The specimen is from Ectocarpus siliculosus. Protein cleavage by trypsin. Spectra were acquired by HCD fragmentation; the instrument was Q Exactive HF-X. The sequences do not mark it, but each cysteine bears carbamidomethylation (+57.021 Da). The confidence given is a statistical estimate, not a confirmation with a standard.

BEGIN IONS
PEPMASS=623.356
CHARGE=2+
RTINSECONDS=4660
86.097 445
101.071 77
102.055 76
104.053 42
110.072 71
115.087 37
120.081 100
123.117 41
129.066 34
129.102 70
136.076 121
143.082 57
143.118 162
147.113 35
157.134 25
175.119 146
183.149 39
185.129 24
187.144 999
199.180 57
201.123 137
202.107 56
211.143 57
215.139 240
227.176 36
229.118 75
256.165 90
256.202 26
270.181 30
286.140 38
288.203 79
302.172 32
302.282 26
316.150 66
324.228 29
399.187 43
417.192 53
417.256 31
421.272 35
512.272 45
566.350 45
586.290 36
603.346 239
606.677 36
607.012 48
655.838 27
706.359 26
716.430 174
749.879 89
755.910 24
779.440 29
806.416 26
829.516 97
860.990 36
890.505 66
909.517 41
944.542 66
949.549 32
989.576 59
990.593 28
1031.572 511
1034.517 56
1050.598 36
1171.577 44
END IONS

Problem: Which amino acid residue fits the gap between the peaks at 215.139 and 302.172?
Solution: The gap amounts to 87.033; the matching residue is serine (S) at residue mass 87.032.

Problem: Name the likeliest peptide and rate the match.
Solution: TISDLISVELR (0.99)

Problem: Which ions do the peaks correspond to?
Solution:
imm L/I: 86.097
imm E: 102.055
y1+: 175.119
a2+: 187.144
internal LI-CO: 199.180
internal IS: 201.123
b2+: 215.139
internal LI: 227.176
internal DL: 229.118
y2+: 288.203
b3+: 302.172
internal ISD: 316.150
b4-H2O+: 399.187
b5-H2O+: 512.272
y5+: 603.346
y6+: 716.430
y7+: 829.516
y8+: 944.542
y9+: 1031.572

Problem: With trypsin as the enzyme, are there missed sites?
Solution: There are none.

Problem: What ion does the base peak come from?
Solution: What appears at m/z 187.144 is a2+, namely the first 2 residues (TI), charge 1+, minus CO.